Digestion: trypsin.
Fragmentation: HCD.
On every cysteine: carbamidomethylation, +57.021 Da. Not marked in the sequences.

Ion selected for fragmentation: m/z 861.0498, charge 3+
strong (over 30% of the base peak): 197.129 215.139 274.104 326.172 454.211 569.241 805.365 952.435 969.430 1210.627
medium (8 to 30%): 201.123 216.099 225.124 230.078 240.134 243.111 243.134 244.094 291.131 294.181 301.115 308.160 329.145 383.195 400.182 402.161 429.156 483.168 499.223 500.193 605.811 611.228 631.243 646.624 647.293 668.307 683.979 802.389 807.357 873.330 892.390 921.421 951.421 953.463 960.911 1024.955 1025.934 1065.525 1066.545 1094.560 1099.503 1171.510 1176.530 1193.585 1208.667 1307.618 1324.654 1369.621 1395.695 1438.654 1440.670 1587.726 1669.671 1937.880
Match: EITGDQPGCNAMNQIFHVDCFK
Certainty: very strong, 99%
PTMs: only the fixed ones
Mass error: +3.1 ppm
Intensity explained: 58%
Backbone bonds with an ion: 13 of 21
Labelled peaks: y2 = 294.181, y3 = 454.211, y4 = 569.241, y5 = 668.307, y6 = 805.365, y7 = 952.435, y8 = 1065.525, y9 = 1193.585, y10 = 1307.618, y11 = 1438.654, y14 2+ = 892.390, y16 2+ = 969.430, b2 = 243.134, y16-NH3 2+ = 960.911, y17-NH3 2+ = 1024.955, b2-H2O = 225.124, b3-H2O = 326.172, b4-H2O = 383.195, a2 = 215.139, int(DQ-CO) = 216.099, int(DQ) = 244.094, int(TGD) = 274.104, int(GDQ) = 301.115, int(TGDQ) = 402.161, int(PGCN) = 429.156, int(PGCNA) = 500.193